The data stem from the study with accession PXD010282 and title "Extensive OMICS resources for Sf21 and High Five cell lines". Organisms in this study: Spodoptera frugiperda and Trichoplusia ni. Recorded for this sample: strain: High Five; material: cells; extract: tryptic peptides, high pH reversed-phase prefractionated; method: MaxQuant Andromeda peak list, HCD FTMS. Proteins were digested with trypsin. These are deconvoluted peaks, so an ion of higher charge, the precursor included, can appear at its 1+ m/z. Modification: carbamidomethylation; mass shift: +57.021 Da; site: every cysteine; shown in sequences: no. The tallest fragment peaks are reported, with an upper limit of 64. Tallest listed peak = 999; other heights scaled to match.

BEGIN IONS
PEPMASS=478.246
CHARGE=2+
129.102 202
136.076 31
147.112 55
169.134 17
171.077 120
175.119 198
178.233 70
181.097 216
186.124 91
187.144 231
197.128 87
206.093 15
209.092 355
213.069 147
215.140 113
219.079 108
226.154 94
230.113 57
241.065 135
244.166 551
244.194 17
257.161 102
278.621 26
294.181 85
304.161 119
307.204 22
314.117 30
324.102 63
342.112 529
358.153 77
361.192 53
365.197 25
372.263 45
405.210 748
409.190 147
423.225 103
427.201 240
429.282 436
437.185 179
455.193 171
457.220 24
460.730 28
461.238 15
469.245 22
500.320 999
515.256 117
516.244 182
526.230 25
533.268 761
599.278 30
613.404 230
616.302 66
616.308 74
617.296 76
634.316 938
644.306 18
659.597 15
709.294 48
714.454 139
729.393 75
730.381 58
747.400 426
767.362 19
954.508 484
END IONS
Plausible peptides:
1) (pyro)-QPLTQTER (confidence 0.99)
Molecular formula: C40H66N12O15 | Calculated monoisotopic mass: 954.4771 Da | Intensity explained: 45% | Backbone bonds with an ion: 6 of 7 | Protein: L-lactate dehydrogenase (LOC113506948, A0A5H1ZR53) | Observed mass: 954.477 Da
Marked peaks: y1+ at 175.119, a2+ at 181.097, int. LT-CO at 187.144, int. LT-H2O at 197.128, b2+ at 209.092, int. LT at 215.140, int. TQ at 230.113, a3+ at 294.181, y2+ at 304.161, y6-H2O++ at 365.197, y3+ at 405.210, b4+ at 423.225, precursor-H2O++ at 469.245, y4-H2O+ at 515.256, y4-NH3+ at 516.244, y4+ at 533.268, y5-H2O+ at 616.308, y5+ at 634.316, y6-H2O+ at 729.393, y6-NH3+ at 730.381, y6+ at 747.400